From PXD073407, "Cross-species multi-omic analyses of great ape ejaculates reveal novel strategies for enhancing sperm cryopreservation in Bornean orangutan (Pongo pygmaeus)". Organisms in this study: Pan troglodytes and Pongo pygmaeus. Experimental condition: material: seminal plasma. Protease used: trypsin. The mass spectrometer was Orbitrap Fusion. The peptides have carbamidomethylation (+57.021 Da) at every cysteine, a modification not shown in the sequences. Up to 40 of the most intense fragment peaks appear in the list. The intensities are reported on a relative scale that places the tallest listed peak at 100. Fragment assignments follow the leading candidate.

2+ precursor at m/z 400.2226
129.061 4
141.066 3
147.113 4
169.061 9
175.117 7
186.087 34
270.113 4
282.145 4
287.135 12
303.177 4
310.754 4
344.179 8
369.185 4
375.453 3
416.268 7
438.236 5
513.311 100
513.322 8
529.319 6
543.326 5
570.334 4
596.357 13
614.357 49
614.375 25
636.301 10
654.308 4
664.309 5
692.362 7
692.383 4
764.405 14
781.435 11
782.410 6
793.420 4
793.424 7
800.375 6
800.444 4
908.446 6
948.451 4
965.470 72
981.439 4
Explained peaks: 169.061 [b2-17], 175.117 [y1], 186.087 [b2], 270.113 [b3-17], 287.135 [b3], 303.177 [y2], 416.268 [y3], 513.311 [y4], 596.357 [y5-18], 614.357 [y5]
Rank 1: GQTPIQR, firm, 98%
Mods: none
Formula: C33H58N12O11
Calculated monoisotopic mass: 798.4348 Da
Bonds covered: 5 of 6
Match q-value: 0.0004
Termini: one end was not made by the enzyme
Order not shown by the fragments: G1-Q2